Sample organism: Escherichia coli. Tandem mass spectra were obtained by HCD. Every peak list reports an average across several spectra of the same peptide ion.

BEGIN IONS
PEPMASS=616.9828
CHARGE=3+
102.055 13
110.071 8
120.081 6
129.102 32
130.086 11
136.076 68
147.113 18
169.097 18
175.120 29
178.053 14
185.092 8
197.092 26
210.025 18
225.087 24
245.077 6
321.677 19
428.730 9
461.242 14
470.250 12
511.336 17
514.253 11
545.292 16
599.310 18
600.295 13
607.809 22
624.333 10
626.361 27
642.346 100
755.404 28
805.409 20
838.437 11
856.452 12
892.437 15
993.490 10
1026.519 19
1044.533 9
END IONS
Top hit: RVVGVDETTSYPPETAK
Certainty: 99%
Lower-ranked matches: none close
Calculated mass: 1847.9265 Da
Matched intensity: 70%
Residues whose order the peaks leave open: R1-V5, P13-A16
Interpreted peaks:
ion	m/z
imm. E	102.055
b(2)-NH3++	120.081
y(1)-H2O+	129.102
y(1)-NH3+	130.086
imm. Y	136.076
y(1)+	147.113
internal DE	245.077
y(6)++	321.677
b(8)++	428.730
b(9)-H2O++	470.250
b(5)+	511.336
b(10)-NH3++	514.253
y(5)+	545.292
y(6)-H2O+	624.333
b(6)+	626.361
y(6)+	642.346
b(7)+	755.404
y(7)+	805.409
b(8)-H2O+	838.437
b(8)+	856.452
y(8)+	892.437
y(9)+	993.490
b(10)-H2O+	1026.519
b(10)+	1044.533